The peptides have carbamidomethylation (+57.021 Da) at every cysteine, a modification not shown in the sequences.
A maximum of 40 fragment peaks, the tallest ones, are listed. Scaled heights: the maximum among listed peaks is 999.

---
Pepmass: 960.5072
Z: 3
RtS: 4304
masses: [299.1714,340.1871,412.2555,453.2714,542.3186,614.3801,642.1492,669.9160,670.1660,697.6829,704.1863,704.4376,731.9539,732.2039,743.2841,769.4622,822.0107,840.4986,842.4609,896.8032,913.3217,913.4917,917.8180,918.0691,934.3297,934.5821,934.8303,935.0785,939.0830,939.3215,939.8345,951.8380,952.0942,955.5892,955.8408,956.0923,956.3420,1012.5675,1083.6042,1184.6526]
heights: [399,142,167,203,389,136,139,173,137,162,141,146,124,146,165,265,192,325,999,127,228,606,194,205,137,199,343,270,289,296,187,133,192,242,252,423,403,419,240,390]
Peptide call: ALNLPLFAPDN[+0.9840]AASN[+0.9840]AITAVAPLGVEAEK
Confidence in the match: 75%
Could also be: none close
Interpreted peaks: b3 299.1714, b4 412.2555, b7 769.4622, b8 840.4986, y8 842.4609, y9 913.4917, y10 1012.5675, y11 1083.6042, y12 1184.6526

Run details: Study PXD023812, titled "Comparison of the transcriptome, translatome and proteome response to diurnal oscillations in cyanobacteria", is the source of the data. Sample organism: Synechocystis sp. PCC 6803 substr. GT-I. Recorded for this sample: strain: PCC 6803 substrain GT-I; material: cells; medium: BG-11; setting: turbidostat photobioreactor, artificial day-night light regime, 7% CO2. Protease: trypsin. The instrument in this experiment was Q Exactive HF; ions were fragmented by HCD.